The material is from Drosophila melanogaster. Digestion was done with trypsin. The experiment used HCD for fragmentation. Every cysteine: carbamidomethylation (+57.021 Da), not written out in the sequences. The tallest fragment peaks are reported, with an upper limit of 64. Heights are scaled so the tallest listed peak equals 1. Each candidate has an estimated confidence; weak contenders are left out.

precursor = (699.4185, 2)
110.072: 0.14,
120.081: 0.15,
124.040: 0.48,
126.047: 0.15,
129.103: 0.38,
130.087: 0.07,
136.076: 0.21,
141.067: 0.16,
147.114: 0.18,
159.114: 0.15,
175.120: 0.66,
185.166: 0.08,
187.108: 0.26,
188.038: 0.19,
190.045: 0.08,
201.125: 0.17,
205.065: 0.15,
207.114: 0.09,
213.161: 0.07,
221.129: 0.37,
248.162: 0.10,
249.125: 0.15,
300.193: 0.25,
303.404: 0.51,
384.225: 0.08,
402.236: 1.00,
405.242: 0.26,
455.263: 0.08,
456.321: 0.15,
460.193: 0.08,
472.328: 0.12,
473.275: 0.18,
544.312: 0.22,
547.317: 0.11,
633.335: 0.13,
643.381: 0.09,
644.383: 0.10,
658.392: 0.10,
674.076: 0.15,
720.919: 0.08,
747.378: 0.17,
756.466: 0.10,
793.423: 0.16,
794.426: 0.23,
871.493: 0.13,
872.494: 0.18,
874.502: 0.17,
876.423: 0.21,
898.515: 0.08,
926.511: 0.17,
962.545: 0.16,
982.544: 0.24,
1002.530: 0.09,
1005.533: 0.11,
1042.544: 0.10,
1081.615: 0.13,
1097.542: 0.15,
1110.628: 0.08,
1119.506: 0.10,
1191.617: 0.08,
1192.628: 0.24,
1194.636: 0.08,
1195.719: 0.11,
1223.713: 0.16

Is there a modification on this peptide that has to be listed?
No, none.

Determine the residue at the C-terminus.
R = arginine.

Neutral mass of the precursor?
In daltons, 1396.822, from (m/z − 1.00728) × 2.

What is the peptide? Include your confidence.
SVLVANRGEIAIR
Estimated probability: 99%

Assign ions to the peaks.
- 159.114: a2
- 175.120: y1
- 187.108: b2
- 300.193: b3
- 472.328: y4
- 658.392: y6
- 898.515: a9
- 926.511: b9
- 982.544: y9-NH3
- 1081.615: y10-NH3
- 1110.628: b11
- 1195.719: a12
- 1223.713: b12